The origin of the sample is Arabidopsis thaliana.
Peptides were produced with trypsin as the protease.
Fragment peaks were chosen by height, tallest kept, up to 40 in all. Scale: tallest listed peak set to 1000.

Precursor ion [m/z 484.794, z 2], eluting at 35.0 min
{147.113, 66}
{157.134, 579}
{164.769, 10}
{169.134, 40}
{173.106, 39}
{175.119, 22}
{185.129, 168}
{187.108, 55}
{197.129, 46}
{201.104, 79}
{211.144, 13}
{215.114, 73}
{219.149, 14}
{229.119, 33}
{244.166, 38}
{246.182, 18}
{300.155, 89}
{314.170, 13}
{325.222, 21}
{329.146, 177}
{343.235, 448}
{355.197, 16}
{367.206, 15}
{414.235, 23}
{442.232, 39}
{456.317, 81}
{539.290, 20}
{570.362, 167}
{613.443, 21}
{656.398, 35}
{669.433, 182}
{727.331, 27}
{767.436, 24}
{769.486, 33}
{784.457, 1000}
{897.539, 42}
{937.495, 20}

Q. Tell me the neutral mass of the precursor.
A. Take the m/z, subtract 1.00728, multiply what remains by 2, and you get 967.573 Da.

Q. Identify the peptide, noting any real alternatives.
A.
1) ALDVNLPVK (confident)

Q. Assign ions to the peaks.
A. 147.113: y1, 157.134: a2, 169.134: int(PV-CO), 185.129: b2, 197.129: int(PV), 211.144: int(LP), 229.119: int(LD), 246.182: y2, 300.155: b3, 325.222: y3-H2O, 329.146: int(DVN), 343.235: y3, 442.232: int(LDVN), 456.317: y4, 570.362: y5, 669.433: y6, 767.436: y7-NH3, 784.457: y7, 897.539: y8

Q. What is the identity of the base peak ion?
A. The signal at m/z 784.457 corresponds to y7, namely the last 7 residues (DVNLPVK), charge 1+.

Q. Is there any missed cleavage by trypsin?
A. It has none.